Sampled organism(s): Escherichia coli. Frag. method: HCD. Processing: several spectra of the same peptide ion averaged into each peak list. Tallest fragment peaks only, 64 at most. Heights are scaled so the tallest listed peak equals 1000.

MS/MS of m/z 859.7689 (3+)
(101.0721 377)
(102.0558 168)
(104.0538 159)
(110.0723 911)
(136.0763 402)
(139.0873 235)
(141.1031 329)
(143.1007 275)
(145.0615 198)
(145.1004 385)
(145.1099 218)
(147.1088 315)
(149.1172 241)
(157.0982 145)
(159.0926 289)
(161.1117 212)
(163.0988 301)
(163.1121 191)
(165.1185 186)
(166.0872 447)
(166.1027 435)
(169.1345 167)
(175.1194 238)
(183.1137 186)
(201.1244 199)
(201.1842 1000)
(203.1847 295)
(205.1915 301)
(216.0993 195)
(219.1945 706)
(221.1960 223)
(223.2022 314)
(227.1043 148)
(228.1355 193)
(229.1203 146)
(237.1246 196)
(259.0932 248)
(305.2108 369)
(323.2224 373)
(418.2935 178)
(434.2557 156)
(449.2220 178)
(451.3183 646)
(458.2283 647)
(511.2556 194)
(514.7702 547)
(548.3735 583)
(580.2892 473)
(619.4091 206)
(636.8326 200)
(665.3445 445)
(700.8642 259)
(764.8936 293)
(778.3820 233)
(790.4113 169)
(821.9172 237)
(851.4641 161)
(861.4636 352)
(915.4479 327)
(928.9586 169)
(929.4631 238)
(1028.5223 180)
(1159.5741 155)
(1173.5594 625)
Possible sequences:
1. [iTRAQ8plex]-EAEGSHIMLGAQNVDLNLSGAF	firm, 99%
Modifications: an iTRAQ 8-plex tag on the N-terminus
Chemical formula: C104[13C]7H177N30[15N]O37S
Bond coverage: 13 of 21
Taxon: Escherichia coli
Stretches of unproven order: A2-S5, V14-D15, L16-G20
Peak annotations: 110.0723 = imm. H, 458.2283 = b6++, 514.7702 = b7++, 580.2892 = b8++, 166.0872 = y1, 665.3445 = b10++, 101.0721 = imm. Q, 305.2108 = cleaved tag, 915.4479 = b6, 764.8936 = b12++, 700.8642 = b11++, 929.4631 = b15++ isotope, 821.9172 = b13++, 778.3820 = b5, 636.8326 = b9++, 237.1246 = y2, 216.0993 = internal-SGA, 1028.5223 = b7, 449.2220 = b6-H2O++, 928.9586 = b15++, 102.0558 = imm. E, 104.0538 = imm. M, 434.2557 = b1, 1159.5741 = b8